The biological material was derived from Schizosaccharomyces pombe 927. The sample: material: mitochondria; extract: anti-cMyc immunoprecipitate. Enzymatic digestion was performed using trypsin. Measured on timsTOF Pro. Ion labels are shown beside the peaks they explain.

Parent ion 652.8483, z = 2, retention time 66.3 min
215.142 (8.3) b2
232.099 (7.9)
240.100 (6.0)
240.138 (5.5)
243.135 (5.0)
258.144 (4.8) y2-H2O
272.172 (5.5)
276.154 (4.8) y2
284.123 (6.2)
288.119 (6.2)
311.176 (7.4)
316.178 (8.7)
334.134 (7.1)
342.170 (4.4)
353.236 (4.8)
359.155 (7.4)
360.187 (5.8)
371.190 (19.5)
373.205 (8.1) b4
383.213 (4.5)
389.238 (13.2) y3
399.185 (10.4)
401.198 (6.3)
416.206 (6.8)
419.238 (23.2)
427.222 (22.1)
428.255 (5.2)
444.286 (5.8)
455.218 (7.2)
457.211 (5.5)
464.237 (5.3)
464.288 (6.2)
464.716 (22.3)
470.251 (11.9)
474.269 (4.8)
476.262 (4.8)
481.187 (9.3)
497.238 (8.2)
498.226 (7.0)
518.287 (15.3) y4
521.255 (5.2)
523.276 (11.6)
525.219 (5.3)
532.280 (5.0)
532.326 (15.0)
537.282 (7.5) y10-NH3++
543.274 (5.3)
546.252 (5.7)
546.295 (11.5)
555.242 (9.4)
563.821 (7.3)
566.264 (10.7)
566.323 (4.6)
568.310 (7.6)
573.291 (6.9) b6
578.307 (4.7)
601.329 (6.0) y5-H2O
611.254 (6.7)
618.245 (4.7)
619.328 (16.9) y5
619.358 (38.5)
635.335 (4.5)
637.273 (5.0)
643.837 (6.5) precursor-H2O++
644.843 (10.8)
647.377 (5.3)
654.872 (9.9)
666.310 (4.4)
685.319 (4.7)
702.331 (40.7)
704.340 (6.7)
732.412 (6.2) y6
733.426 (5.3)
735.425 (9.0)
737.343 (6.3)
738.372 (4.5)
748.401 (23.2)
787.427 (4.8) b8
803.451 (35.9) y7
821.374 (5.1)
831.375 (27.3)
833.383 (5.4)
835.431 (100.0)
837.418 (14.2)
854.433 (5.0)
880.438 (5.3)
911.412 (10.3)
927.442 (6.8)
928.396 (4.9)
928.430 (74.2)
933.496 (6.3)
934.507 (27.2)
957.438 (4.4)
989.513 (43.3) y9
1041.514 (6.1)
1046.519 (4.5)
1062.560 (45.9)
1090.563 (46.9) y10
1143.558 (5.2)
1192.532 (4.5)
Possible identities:
1. TITGEALTELEK [0.99]
Chemical formula: C56H97N13O22 | Monoisotopic mass: 1303.6871 Da | Share of listed intensity explained: 20% | Backbone bonds with an ion: 9 of 11 | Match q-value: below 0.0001 | From protein: Uncharacterized CCDC90 family protein C3H1.08c, mitochondrial (SPAC3H1.08c, Q10073) | Residues: 65-76 | Precursor neutral mass: 1303.682 Da
Likely co-fragmented peptide: IEQVSESLFPR, 2+, precursor 652.84. Ions: 243.135 is b2 | 272.172 is y2 | 371.190 is b3 | 419.238 is y3 | 532.326 is y4 | 619.358 is y5 | 748.401 is y6 | 835.431 is y7 | 1062.560 is y9